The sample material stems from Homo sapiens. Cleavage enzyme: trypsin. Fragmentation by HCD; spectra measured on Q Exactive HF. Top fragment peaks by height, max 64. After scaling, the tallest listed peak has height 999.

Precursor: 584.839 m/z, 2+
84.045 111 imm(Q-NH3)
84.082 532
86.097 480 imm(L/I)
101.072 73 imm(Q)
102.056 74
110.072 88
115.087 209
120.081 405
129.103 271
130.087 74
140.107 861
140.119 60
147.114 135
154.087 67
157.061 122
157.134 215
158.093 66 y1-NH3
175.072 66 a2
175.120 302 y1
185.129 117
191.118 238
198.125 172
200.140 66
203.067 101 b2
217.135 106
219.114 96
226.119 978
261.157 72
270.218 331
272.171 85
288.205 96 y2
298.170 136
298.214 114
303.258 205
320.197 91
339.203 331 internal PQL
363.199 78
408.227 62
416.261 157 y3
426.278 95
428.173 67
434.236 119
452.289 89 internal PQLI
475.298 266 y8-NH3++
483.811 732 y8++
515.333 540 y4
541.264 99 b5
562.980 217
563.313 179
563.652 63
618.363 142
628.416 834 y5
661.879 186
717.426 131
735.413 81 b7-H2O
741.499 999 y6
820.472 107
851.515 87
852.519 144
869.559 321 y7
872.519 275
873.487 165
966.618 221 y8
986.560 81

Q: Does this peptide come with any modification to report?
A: No, none.

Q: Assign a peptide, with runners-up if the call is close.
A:
1) SDPQLIVQLR - 99%